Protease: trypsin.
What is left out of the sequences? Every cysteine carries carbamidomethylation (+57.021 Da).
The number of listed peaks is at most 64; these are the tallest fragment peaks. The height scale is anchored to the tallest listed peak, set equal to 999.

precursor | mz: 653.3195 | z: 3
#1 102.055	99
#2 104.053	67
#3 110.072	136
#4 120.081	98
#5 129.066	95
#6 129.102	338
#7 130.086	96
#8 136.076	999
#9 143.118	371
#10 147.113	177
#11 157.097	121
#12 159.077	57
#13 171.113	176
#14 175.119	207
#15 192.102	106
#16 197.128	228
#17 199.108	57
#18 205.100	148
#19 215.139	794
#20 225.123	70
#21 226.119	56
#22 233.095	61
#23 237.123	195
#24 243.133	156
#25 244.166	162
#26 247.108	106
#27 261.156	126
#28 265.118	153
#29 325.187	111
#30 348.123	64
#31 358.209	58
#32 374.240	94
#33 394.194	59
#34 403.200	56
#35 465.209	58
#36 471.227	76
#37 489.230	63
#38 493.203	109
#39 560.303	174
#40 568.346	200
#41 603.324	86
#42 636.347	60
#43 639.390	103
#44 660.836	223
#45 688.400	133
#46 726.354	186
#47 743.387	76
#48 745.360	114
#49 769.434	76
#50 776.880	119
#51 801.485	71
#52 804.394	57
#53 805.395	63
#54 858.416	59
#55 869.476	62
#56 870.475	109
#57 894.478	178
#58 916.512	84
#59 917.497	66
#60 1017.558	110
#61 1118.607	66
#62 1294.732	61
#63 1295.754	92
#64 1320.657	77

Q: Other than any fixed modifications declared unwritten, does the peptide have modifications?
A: Nope.

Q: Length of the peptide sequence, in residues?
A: 17 amino acid residues.

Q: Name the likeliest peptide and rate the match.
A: EIYTMDSTTDIKADINK
P(correct): 99%

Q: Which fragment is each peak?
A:
ion	m/z
a1	102.055
Imm-M	104.053
y1-18	129.102
y1-17	130.086
Imm-Y	136.076
y1	147.113
internal TM-28	205.100
a2	215.139
b2-18	225.123
internal TM	233.095
internal YT-28	237.123
b2	243.133
internal YT-18	247.108
y2	261.156
internal YT	265.118
internal TMD	348.123
y3	374.240
b4-18	489.230
y5	560.303
y11^2+	603.324
y12^2+	660.836
y6	688.400
y13^2+	726.354
y14^2+	776.880
y7	801.485
y15^2+	858.416
y8	916.512
y9	1017.558
y10	1118.607
y12	1320.657

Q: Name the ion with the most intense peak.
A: At m/z 136.076 the ion is Imm-Y, which denotes the immonium ion of tyrosine.